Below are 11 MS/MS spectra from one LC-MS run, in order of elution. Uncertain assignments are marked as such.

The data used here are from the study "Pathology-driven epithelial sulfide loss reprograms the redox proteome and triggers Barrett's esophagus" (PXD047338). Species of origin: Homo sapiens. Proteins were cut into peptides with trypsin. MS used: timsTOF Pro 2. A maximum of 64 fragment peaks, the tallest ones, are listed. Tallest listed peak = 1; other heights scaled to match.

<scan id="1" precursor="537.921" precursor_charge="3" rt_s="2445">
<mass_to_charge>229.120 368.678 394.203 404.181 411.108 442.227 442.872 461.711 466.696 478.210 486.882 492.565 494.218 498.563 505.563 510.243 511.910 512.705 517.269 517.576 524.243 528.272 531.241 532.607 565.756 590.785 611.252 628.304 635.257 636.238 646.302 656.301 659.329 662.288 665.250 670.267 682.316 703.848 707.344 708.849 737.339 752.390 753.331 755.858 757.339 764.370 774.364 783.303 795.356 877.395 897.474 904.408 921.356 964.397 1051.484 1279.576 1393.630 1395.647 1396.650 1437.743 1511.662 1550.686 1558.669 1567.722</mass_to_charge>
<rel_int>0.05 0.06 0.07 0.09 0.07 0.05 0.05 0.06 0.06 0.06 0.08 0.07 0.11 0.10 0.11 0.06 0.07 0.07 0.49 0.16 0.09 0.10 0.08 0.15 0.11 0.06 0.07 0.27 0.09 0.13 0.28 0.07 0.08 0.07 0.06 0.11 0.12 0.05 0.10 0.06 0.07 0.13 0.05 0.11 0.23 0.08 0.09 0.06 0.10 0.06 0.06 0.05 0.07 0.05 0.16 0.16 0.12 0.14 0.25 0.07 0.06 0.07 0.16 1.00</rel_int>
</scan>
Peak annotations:
404.181 y3 +NDR
517.269 y4 +L
670.267 y5 +E[Cation:Al]
1396.650 y11
755.858 y12²⁺ +N
Peptide call: TNEKVELQELNDR with an aluminium ion in place of three protons (+23.958 Da); the site is not settled
Posterior probability: 0.40

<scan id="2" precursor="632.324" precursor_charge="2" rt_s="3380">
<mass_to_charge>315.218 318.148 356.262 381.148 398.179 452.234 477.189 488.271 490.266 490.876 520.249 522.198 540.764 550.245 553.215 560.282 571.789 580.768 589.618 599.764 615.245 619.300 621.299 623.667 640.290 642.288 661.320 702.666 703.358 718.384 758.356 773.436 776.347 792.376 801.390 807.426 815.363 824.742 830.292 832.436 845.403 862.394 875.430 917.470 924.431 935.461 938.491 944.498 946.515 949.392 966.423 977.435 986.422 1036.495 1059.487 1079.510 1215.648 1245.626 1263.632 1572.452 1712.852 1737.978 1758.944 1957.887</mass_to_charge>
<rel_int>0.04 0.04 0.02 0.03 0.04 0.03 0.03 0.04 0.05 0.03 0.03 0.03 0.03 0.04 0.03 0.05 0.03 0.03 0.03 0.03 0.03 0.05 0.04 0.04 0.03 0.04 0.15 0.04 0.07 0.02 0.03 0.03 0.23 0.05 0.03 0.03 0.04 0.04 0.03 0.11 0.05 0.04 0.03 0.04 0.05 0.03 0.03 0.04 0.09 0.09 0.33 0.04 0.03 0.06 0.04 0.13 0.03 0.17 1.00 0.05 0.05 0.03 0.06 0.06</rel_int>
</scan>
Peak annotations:
560.282 y5
661.320 y6 +T
776.347 y7 +D
966.423 y8 +W[Trp->Kynurenin]
1079.510 y9 +I
832.436 b8
758.356 y7-H2O
949.392 y8-NH3
1263.632 precursor
Peptide call: LAIW[Trp->Kynurenin]DTAGQER
Posterior probability: 0.90
Calculated monoisotopic mass: 1262.6255 Da
Order not fixed by the main ion series: L1-A2, A7-G8, Q9-R11

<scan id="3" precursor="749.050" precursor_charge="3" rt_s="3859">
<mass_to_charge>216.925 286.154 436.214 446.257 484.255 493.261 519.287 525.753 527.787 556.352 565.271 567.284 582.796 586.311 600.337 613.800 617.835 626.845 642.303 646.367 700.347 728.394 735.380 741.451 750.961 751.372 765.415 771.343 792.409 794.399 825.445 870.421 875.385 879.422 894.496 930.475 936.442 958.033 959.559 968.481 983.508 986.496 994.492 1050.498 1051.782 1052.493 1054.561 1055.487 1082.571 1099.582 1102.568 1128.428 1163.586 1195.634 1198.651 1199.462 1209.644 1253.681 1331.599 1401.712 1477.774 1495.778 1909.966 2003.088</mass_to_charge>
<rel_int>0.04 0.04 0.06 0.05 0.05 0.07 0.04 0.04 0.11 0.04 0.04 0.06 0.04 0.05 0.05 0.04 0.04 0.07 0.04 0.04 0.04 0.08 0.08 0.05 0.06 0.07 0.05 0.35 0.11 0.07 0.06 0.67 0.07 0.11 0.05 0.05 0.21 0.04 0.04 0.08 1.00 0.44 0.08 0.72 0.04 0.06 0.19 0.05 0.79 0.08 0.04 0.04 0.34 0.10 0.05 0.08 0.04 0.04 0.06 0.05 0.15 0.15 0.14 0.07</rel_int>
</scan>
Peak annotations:
565.271 y5
735.380 y7 +GI
792.409 y8 +G
879.422 y9 +S
936.442 y10 +G
1050.498 y12 +GG
525.753 y12²⁺
1163.586 y13 +L
642.303 b5
771.343 b6 +E
870.421 b7 +V
983.508 b8 +L
1082.571 b9 +V
626.845 b11²⁺ +LG
986.496 y12-CH4SO
1099.582 y13-CH4SO
1198.651 y14-CH4SO
617.835 b11-H2O²⁺
Peptide call: ARNHYEVLVLGGGSGGITM[Oxidation]AAR
Posterior probability: 0.99
Calculated monoisotopic mass: 2244.1433 Da
Species: Homo sapiens
Order not fixed by the main ion series: A1-Y5, G16-I17, T18-R22

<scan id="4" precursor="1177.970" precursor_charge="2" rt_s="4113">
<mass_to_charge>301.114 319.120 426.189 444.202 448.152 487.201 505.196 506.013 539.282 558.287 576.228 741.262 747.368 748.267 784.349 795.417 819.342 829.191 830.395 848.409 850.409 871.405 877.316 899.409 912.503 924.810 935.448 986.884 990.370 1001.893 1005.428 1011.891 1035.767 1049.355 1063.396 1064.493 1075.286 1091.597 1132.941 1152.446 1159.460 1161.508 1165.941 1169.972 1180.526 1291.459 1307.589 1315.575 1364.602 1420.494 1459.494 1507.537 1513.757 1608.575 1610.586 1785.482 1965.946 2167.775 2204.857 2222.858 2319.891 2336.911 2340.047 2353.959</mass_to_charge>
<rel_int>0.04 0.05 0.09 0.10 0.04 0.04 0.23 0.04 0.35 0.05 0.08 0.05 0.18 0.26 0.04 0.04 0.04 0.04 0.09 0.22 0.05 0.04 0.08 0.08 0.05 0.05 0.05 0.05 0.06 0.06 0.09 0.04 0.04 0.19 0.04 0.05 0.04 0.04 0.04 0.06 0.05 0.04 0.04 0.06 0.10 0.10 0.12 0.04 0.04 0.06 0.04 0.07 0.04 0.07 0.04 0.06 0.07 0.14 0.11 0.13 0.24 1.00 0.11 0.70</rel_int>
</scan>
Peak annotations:
319.120 y3 +GEN
505.196 y5 +GE
576.228 y6 +A
748.267 y8 +GD
877.316 y9 +E
1049.355 y11 +GD
1291.459 y13 +NQ
1420.494 y14 +E
1507.537 y15 +S
1608.575 y16 +T
444.202 b4
747.368 b6 +LW[Trp->Kynurenin]
848.409 b7 +T
935.448 b8 +S
1064.493 b9 +E
2222.858 b21
301.114 y3-H2O
426.189 b4-H2O
539.282 b5-H2O
830.395 b7-H2O
1161.508 b10-NH3
2204.857 b21-H2O
Peptide call: DNLTLW[Trp->Kynurenin]TSENQGDEGDAGEGEN
Posterior probability: 0.90
Calculated monoisotopic mass: 2353.9418 Da
Species: Homo sapiens
Order not fixed by the main ion series: D1-T4, L5-W6, N10-Q11, G12-D13, G15-D16, G18-E19, G20-E21

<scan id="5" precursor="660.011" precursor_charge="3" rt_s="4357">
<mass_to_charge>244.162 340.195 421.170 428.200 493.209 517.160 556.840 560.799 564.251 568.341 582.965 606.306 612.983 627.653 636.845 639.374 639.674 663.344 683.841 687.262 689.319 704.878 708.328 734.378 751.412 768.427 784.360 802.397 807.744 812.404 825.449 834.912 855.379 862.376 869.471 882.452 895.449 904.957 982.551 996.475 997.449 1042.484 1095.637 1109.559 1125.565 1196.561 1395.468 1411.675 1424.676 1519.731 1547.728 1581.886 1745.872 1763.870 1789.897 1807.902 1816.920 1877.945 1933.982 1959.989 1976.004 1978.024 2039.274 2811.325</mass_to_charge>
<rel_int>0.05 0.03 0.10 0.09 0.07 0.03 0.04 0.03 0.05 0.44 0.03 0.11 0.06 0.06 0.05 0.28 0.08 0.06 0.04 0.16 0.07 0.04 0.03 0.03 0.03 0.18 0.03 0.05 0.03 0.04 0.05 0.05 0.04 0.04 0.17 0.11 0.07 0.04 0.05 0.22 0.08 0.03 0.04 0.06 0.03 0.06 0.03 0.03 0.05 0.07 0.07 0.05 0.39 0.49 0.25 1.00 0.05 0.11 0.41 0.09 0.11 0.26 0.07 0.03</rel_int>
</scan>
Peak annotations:
244.162 y2 +PK
568.341 y5 +PLN
639.374 y6 +A
768.427 y7 +E
869.471 y8 +T
982.551 y9 +L
1095.637 y10 +L
1807.902 y16
421.170 b4
687.262 b6 +EH
996.475 b9 +PVL
1109.559 b10 +L
340.195 y3-H2O
751.412 y7-NH3
1789.897 y16-H2O
895.449 y16-H2O²⁺
1978.024 precursor
517.160 PE[Cation:Al]EH internal
Peptide call: VAPEEHPVLLTEAPLNPK and an aluminium ion in place of three protons (+23.958 Da), position not fixed by the fragments
Posterior probability: 0.90

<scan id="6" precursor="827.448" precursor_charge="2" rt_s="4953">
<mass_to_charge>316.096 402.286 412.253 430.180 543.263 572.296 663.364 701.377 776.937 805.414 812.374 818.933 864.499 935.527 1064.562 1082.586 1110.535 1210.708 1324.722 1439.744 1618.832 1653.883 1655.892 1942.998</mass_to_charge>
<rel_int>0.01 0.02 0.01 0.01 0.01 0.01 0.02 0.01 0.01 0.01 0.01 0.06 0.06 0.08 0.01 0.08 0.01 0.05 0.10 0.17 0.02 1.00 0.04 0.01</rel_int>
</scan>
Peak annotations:
402.286 y3 +KVR
864.499 y7
935.527 y8 +A
1082.586 y9 +F
1210.708 y10 +K
663.364 y11²⁺ +N[Deamidated]
1439.744 y12 +N
776.937 y13²⁺ +L
572.296 b5
818.933 precursor-NH3²⁺
Peptide call: TLNN[Deamidated]KFASFIDKVR
Posterior probability: 0.55
Other possibilities: TLN[Deamidated]NKFASFIDKVR - 0.45

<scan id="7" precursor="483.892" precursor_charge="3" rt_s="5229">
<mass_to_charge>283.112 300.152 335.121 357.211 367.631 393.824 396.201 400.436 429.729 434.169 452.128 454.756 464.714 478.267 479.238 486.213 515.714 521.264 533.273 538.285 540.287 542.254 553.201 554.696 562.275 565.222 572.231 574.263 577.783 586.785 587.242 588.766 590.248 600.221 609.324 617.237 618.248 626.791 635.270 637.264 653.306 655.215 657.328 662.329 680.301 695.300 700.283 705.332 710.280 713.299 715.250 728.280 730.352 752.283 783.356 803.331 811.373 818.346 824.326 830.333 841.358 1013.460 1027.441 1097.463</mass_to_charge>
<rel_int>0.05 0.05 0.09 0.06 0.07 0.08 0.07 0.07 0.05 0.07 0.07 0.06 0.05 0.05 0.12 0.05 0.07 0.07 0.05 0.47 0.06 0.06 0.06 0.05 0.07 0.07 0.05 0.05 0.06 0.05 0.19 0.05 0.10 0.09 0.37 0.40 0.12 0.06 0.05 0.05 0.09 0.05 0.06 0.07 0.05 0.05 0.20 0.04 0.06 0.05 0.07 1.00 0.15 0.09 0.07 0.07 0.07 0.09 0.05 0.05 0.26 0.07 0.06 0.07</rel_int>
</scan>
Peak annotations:
538.285 y4
609.324 y5 +A
600.221 b5
728.280 b6 +Q
841.358 b7 +L
1027.441 b9 +AD
521.264 y4-NH3
710.280 b6-H2O
824.326 b7-NH3
572.231 a5
700.283 a6
300.152 LAD internal
Peptide call: YISPDQLADLYK, carrying an aluminium ion in place of three protons (+23.958 Da) at an undetermined site
Posterior probability: 0.35

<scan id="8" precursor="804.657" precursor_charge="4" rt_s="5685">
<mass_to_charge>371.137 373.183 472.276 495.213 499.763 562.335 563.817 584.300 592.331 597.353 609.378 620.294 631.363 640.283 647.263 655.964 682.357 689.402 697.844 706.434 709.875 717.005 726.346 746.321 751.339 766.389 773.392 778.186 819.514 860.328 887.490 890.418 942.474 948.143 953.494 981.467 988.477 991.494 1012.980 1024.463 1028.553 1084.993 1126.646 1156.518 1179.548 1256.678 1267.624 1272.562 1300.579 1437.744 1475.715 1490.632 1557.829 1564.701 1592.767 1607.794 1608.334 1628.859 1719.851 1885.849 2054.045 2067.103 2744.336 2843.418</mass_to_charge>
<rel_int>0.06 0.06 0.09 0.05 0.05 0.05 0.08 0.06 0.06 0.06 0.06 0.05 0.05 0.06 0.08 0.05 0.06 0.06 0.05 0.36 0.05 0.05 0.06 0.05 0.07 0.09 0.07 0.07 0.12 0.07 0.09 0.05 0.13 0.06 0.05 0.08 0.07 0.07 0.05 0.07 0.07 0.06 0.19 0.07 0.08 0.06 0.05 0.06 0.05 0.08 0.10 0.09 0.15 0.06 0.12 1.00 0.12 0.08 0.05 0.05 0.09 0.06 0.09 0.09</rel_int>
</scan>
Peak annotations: none
Peptide call: no reliable match

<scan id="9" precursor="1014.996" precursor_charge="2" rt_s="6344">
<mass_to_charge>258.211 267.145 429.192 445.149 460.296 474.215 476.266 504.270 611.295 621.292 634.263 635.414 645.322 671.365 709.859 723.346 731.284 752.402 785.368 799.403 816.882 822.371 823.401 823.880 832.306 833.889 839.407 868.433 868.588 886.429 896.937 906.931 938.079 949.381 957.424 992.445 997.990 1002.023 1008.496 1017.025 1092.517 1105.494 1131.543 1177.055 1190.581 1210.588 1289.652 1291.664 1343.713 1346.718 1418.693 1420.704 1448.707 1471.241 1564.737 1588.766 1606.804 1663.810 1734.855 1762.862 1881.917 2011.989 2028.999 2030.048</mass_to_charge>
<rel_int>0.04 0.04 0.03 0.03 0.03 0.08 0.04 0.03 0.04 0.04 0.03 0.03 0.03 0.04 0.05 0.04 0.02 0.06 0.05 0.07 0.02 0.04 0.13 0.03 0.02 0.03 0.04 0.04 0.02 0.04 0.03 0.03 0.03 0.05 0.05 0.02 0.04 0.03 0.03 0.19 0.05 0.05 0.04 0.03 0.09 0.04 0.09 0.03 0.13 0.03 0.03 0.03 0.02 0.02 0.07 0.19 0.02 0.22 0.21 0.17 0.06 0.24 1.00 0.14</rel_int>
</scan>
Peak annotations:
611.295 y6
839.407 y8 +VE
799.403 b8
1190.581 b11 +EYV
1289.652 b12 +V
645.322 b12²⁺
1418.693 b13 +E
709.859 b13²⁺
1606.804 b15 +ST
1663.810 b16 +G
1762.862 b17 +V
1588.766 b15-H2O
823.401 b16-H2O²⁺
823.880 b16-NH3²⁺
2028.999 precursor
Peptide call: IKWGDAGAEYVVESTGVFT
Posterior probability: 0.80

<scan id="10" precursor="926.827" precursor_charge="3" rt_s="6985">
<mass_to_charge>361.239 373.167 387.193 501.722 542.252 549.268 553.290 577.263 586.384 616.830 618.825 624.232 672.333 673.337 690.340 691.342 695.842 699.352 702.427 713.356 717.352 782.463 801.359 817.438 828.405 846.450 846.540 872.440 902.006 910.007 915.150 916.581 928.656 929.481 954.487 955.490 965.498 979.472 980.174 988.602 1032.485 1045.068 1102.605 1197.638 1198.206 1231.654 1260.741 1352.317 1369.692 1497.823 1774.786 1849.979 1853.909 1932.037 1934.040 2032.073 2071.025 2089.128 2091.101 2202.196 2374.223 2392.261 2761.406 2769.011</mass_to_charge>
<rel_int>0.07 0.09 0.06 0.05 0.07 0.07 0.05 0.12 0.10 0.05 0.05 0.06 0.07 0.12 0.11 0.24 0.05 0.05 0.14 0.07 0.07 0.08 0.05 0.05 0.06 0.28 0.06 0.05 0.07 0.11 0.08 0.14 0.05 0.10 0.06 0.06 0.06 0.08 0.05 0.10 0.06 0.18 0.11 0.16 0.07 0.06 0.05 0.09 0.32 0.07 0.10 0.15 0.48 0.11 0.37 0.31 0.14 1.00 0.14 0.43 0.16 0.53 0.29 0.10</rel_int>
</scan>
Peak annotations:
586.384 y5
618.825 y10²⁺
817.438 y14²⁺
2032.073 y18
2089.128 y19 +G
1045.068 y19²⁺
2202.196 y20 +L
2392.261 y21 +W[Trp->Kynurenin]
387.193 b4
577.263 b5 +W[Trp->Kynurenin]
690.340 b6 +L
846.450 b8 +GV
1032.485 b10 +DA
2374.223 y21-H2O
672.333 b6-H2O
549.268 a5
Peptide call: GTDLW[Trp->Kynurenin]LGVDALGLNIYEKDDKLTPK
Posterior probability: 0.40

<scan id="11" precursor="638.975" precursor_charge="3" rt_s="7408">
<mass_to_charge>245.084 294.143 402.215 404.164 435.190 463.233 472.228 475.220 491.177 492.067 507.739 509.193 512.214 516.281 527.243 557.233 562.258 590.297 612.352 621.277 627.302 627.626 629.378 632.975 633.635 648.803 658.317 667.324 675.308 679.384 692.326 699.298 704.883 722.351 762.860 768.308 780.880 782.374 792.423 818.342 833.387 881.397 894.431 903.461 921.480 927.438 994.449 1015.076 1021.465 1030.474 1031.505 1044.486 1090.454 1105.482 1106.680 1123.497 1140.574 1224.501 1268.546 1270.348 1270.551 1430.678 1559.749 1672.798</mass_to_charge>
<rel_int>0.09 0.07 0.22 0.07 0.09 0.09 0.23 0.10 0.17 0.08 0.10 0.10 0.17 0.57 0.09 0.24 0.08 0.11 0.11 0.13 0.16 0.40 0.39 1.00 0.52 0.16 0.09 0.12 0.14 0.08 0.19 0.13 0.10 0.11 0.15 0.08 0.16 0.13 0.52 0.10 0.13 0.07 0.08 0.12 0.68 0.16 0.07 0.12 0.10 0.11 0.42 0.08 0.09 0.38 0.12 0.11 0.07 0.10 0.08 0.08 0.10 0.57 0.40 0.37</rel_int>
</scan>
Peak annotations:
516.281 y4
629.378 y5 +I
792.423 y6 +Y
667.324 y10²⁺
1430.678 y11 +P
1559.749 y12 +E
1672.798 y13 +L
1123.497 b9
612.352 y5-NH3
903.461 y7-NH3
658.317 y10-H2O²⁺
1105.482 b9-H2O
1268.546 b10-H2O
632.975 precursor-H2O³⁺
Peptide call: QNLEPLFEQYINNLR + an aluminium ion in place of three protons (+23.958 Da) (site open)
Posterior probability: 0.90